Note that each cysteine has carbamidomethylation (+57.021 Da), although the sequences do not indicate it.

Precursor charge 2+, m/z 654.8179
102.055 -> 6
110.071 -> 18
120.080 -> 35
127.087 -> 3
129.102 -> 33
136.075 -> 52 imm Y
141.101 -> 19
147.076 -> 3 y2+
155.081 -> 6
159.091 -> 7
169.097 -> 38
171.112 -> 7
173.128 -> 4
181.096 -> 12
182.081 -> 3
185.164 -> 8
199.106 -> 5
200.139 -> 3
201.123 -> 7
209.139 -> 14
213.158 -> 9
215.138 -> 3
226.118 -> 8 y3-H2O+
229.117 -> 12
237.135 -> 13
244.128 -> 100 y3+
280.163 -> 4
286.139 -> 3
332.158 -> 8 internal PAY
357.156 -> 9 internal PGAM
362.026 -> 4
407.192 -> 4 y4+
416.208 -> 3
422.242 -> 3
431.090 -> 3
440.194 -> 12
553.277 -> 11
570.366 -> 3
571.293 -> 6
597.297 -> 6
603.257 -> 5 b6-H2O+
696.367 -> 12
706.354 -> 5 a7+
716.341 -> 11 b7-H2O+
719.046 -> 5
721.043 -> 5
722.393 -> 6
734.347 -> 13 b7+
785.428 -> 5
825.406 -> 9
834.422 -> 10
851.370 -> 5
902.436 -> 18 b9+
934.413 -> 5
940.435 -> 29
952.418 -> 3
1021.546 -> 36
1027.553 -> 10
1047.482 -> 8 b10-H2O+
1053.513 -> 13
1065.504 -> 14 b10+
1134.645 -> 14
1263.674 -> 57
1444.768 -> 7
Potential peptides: {"YPGAMTIPAYPAG": "90%"}
Chemical formula: C61H89N13O17S; Matched intensity: 32%; Backbone bonds with an ion: 4 of 12; Measured neutral mass: 1307.621 Da; Order taken from the database: Y1-I7, P8-A9, A12-G13

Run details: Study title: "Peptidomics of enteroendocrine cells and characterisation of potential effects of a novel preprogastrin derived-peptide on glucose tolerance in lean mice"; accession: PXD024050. The sample was taken from Mus musculus. The workflow contained no protease digestion step. Measurements were performed with Q Exactive as the instrument.